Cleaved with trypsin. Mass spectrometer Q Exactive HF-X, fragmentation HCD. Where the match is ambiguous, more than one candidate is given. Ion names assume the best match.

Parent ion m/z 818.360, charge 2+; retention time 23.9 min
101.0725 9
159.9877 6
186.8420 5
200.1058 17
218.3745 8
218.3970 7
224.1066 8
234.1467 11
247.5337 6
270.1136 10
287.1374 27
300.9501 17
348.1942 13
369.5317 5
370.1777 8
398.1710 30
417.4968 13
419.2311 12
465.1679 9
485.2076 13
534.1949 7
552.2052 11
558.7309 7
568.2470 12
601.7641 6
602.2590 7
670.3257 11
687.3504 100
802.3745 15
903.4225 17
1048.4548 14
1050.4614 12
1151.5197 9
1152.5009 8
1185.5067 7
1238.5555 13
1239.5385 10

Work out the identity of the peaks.
234.1467  y2 +SK
348.1942  y3 +N
419.2311  y4 +A
687.3504  y7 +PGN
802.3745  y8 +D
903.4225  y9 +T
1050.4614  y10 +M(+15.99)
1151.5197  y11 +T
1238.5555  y12 +S
270.1136  b3 +(-17.03)-QSA
398.1710  b4 +Q
485.2076  b5 +S
670.3257  y7-NH3
568.2470  b6-H2O
370.1777  a4
200.1058  int AQ
287.1374  int SAQ
465.1679  int TM(+15.99)TD
101.0725  immonium Q

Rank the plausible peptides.
(-17.03)-QSAQSTM(+15.99)TDPGNANSK (prob. 99%)

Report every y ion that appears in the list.
y2, y3, y4, y7, y8, y9, y10, y11 and y12.